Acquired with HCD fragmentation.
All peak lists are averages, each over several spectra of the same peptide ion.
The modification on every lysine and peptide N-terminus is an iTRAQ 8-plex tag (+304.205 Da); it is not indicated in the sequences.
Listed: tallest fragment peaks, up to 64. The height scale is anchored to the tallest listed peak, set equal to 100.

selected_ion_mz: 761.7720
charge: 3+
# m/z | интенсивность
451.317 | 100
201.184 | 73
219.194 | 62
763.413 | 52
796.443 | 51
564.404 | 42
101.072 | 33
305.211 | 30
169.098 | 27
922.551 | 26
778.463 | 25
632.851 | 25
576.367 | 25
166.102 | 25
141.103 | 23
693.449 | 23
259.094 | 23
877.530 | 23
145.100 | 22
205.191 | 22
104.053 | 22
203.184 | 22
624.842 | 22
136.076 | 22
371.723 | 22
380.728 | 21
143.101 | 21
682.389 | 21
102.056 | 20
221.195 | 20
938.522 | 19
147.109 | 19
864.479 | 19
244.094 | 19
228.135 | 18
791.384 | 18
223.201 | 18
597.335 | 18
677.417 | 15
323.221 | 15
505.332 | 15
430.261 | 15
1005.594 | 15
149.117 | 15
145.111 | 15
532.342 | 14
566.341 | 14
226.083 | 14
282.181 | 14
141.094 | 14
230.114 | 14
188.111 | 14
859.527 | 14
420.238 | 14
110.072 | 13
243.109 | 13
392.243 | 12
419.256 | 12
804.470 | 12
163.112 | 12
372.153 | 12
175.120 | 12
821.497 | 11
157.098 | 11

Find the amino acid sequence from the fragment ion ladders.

The precursor appears at m/z 761.7720 with charge 3+; its neutral mass is 2282.294 Da.

We read the y series from the C-terminus, starting from water plus a proton (19.018):
y1 451.317: +432.299 = K(+304.21)
y2 564.404: +113.087 = L/I
y3 693.449: +129.045 = E
y4 821.497: +128.048 = Q
y5 922.551: +101.054 = T
From the final y ion to the full peptide (MH+): 1360.75 = an unread stretch

From the N-terminus, the b series, with one proton (1.007) as its origin:
b1 392.243: +391.236 = S with the terminal +304.21
b2 505.332: +113.089 = L/I
b3 576.367: +71.035 = A
b4 677.417: +101.050 = T
b5 778.463: +101.046 = T
b6 877.530: +99.067 = V
b7 1005.594: +128.064 = Q

The complement of y 922.551 lies 356.16 from b 1005.594: an unread stretch

The steps fix SLATTVQ<gap 356.16>TQELK, where a mass stands for residues that they leave open. Any L could be I.

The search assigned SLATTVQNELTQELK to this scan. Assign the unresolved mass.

356.16: NEL, 356.170 by calculation
Total: 2282.294 Da calculated, 2282.294 Da from the precursor.

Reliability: 0.99
What each peak is:
m/z 101.07: imm(Q)
m/z 102.06: imm(E)
m/z 305.21: intact tag
m/z 372.15: QNE internal
m/z 392.24: b1
m/z 451.32: y1
m/z 505.33: b2
m/z 564.40: y2
m/z 576.37: b3
m/z 677.42: b4
m/z 693.45: y3
m/z 778.46: b5
m/z 804.47: y4-NH3
m/z 821.50: y4
m/z 859.53: b6-H2O
m/z 877.53: b6
m/z 922.55: y5
m/z 1005.59: b7